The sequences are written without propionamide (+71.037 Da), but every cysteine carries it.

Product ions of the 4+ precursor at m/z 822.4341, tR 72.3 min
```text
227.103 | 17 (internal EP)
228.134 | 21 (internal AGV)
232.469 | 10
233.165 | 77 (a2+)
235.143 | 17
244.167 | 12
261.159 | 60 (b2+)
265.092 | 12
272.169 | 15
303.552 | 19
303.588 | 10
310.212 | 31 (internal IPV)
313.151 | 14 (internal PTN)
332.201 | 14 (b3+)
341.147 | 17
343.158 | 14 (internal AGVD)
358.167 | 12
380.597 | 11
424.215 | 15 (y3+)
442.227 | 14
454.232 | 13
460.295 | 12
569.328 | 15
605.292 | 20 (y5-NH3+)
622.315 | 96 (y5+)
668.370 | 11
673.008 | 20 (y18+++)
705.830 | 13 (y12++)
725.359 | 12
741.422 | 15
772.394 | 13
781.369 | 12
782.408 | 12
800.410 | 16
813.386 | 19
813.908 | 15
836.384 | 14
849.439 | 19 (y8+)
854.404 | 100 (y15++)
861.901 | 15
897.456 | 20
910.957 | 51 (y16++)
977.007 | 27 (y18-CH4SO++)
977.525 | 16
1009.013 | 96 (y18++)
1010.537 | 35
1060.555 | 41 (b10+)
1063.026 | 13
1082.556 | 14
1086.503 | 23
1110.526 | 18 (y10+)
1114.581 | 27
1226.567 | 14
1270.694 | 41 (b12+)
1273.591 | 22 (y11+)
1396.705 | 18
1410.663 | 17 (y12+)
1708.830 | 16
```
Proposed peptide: IFAGVDVTKEPIPVLPTVHYNM(ox)GGIPTNYK (90%)
Mods: oxidation on M22
Cleavages seen: 12 of 29
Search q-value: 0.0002
Observed mass: 3285.707 Da
Termini: one end was not made by the enzyme
Order taken from the database: I1-F2, G4-E10, P11-I12, P13-V14, P16-V18, N21-M22, G23-I25, P26-T27, N28-K30

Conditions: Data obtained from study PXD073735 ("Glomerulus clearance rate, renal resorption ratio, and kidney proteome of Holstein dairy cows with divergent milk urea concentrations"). The material is from Bos taurus. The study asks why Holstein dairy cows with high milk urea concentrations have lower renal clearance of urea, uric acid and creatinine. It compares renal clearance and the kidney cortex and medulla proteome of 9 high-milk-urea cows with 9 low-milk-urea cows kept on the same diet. Experimental condition: strain: German Holstein; material: kidney cortex and medulla; medium: total mixed ration, 15% crude protein. Digested with trypsin. Acquired on Q Exactive HF.